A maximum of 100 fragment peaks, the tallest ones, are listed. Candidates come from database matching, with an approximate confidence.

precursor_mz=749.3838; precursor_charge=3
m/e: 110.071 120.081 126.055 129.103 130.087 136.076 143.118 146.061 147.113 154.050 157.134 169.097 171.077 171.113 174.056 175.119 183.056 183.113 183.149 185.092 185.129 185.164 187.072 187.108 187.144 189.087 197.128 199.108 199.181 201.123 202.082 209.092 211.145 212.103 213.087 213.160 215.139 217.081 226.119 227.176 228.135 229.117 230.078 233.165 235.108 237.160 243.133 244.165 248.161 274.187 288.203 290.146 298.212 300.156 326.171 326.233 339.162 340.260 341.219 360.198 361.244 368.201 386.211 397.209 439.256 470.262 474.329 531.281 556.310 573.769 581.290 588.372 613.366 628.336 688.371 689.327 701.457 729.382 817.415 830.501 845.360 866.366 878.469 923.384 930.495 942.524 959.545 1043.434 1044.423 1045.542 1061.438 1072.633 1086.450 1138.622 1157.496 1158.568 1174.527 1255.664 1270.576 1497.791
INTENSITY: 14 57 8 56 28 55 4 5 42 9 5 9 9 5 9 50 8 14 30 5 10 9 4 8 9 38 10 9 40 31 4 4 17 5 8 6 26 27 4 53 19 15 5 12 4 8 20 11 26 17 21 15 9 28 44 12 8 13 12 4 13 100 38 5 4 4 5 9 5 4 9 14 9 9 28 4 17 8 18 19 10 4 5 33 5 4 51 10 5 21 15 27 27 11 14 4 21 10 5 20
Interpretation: SEDNKPSSDTLIEELNLLTK
Certainty: very strong
Mass error: -1.3 ppm; Cleavages seen: 12 of 19; Measured neutral mass: 2245.130 Da; Stretches of unproven order: S1-E2, D3-S8, D9-T10
Peak assignments: y1 at 147.113 | y2 at 248.161 | y3 at 361.244 | y4 at 474.329 | y5 at 588.372 | y6 at 701.457 | y7 at 830.501 | y8 at 959.545 | y9 at 1072.633 | b2 at 217.081 | b8 at 845.360 | b10 at 1061.438 | b11 at 1174.527 | y1-H2O at 129.103 | y1-NH3 at 130.087 | y8-NH3 at 942.524 | b10-H2O at 1043.434 | b10-NH3 at 1044.423 | b11-NH3 at 1157.496 | b12-NH3 at 1270.576 | a2 at 189.087 | internal LNL at 341.219 | internal ELNL at 470.262

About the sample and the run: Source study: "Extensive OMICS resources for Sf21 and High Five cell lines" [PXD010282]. Species listed for the study: Spodoptera frugiperda and Trichoplusia ni. Conditions of this sample: strain: Sf21; material: cells; extract: tryptic peptides, high pH reversed-phase prefractionated; method: MaxQuant Andromeda peak list, HCD FTMS. Proteins were subjected to digestion with trypsin. Fragment m/z values are singly charged equivalents where a charge could be assigned, and as recorded otherwise.